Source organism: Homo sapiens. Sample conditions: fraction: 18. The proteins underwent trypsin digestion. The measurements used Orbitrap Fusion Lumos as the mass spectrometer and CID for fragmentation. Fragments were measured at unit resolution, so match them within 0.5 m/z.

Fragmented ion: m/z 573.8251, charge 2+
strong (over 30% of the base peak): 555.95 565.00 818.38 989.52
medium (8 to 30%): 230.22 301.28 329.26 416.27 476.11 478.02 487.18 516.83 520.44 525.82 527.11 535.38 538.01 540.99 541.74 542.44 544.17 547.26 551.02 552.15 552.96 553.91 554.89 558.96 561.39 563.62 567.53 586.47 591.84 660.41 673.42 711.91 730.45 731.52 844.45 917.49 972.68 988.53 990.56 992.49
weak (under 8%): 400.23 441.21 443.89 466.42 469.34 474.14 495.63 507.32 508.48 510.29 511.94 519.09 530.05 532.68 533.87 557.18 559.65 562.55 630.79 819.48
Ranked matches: {"[+229.1629]-VSAVSGNQR": "secure, 99%"}
Modifications: a TMT 6/10/11-plex tag on the N-terminus; Calculated mass: 1145.6356 Da; Mass error: +0.1 ppm; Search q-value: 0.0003; Protein's organism: Homo sapiens; Order not shown by the fragments: none
Annotated peaks:
| m/z | ion |
|---|---|
| 565.00 | parent-18^2 |
| 818.38 | y8 |
| 487.18 | b3 |
| 586.47 | b4 |
| 329.26 | b1 |
| 673.42 | b5 |
| 972.68 | b8 |
| 416.27 | b2 |
| 660.41 | y6 |
| 561.39 | y5 |
| 844.45 | b7 |
| 731.52 | y7 |
| 301.28 | a1 |
| 730.45 | b6 |
| 819.48 | y8 M+1 |
| 474.14 | y4 |
| 562.55 | y5 M+1 |
| 469.34 | b3-18 |
| 400.23 | y3-17 |